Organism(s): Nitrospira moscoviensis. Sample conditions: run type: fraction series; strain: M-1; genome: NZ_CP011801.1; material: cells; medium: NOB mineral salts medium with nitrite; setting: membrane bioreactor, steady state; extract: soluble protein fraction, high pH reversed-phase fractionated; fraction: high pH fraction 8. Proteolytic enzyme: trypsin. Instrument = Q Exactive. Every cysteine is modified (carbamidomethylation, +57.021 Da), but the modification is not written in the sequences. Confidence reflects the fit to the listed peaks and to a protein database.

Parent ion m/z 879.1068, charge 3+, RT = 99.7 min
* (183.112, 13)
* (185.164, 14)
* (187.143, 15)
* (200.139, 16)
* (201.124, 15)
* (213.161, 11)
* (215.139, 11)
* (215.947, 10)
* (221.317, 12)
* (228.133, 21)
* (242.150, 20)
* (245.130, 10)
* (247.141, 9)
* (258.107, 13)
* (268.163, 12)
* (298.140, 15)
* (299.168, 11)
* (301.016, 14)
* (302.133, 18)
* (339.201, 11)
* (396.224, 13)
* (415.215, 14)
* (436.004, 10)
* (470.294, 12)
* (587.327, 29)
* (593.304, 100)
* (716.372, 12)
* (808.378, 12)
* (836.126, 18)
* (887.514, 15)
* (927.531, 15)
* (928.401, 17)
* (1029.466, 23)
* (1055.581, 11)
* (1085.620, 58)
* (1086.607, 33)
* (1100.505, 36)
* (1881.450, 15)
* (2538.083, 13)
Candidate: VTEALQAIGWPAVQAATGYDPSAYR (0.60)
Annotated peaks: 183.112 b2-H2O+ | 201.124 b2+ | 242.150 int(AIG) | 268.163 int(PAV) | 302.133 int(TEA) | 396.224 int(PAVQ) | 593.304 y5+ | 1029.466 y9+ | 1100.505 y10+